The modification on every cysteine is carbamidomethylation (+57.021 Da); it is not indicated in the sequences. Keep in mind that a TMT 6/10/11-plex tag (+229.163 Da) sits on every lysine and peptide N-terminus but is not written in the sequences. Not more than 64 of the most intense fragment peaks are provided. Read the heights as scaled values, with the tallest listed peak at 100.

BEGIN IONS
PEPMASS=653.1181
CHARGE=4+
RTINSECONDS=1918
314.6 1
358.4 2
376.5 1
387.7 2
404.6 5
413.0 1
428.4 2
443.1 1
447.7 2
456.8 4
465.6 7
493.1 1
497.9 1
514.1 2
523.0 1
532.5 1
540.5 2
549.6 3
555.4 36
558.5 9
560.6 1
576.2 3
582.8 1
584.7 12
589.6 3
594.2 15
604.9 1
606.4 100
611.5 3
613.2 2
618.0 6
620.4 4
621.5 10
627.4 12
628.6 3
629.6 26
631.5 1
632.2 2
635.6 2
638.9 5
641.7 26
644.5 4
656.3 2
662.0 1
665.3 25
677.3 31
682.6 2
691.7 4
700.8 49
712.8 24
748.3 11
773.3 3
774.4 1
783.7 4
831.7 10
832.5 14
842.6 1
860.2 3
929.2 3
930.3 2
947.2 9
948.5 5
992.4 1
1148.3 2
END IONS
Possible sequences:
1. QSSGPSSSPAAAAAPEKPGPK: 0.99
Calculated monoisotopic mass: 2608.4429 Da
Error: +0.1 ppm
Share of listed intensity explained: 76%
Bonds covered: 9 of 20
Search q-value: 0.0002
Source protein: CAP-Gly domain-containing linker protein 2 (CLIP2, Q9UDT6)
Location: 47-67
Species: Homo sapiens
Neutral mass: 2608.443 Da
Order taken from the database: Q1-S6, P15-K17, P18-K21
Peak identities:
555.4,y13³⁺
558.5,b10²⁺
584.7,b11-H2O²⁺
594.2,b11²⁺
606.4,y7²⁺
620.4,b12-H2O²⁺
627.4,y4
629.6,b12²⁺
641.7,y8²⁺
665.3,b13²⁺
677.3,y9²⁺
700.8,b14²⁺
712.8,y10²⁺
748.3,y11²⁺
773.3,b6
774.4,b6 isotope
783.7,y12²⁺
831.7,y13²⁺
947.2,b8

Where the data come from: Taxon: Homo sapiens. The digesting enzyme was trypsin. Data were collected with CID fragmentation on Orbitrap Fusion. Expect fragment mass errors of up to 0.5 m/z.